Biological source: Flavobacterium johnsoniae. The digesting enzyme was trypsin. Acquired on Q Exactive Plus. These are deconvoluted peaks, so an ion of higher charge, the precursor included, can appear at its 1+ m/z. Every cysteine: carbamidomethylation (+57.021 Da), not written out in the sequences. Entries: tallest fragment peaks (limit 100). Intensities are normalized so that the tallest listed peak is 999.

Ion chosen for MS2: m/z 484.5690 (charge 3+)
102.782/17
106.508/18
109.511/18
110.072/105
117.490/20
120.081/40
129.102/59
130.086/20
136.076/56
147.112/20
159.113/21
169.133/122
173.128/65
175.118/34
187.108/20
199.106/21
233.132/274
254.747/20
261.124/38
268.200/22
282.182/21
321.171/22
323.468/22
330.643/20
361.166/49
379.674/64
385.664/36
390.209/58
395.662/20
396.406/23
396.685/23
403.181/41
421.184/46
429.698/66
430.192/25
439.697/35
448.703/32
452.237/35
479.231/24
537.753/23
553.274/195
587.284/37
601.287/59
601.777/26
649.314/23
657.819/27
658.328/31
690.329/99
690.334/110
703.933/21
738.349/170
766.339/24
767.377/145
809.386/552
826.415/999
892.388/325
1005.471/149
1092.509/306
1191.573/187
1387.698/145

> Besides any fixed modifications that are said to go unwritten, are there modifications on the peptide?
Yes, the peptide carries oxidation on M1.

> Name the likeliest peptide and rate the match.
M[+15.9949]IVSLSDHYQSR
ID confidence: 99%

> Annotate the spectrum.
m/z 175.118: y1
m/z 390.209: y3
m/z 553.274: y4
m/z 690.334: y5
m/z 403.181: y6++
m/z 892.388: y7
m/z 1005.471: y8
m/z 1092.509: y9
m/z 1191.573: y10
m/z 261.124: b2
m/z 537.753: y9-H2O++
m/z 587.284: y10-H2O++
m/z 233.132: a2
m/z 110.072: imm H
m/z 136.076: imm Y

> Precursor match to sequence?
With a calculated m/z of 484.5698, the error comes to -1.6 ppm.

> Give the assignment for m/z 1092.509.
You are looking at y9 at m/z 1092.509, which corresponds to the last 9 residues (SLSDHYQSR), charge 1+.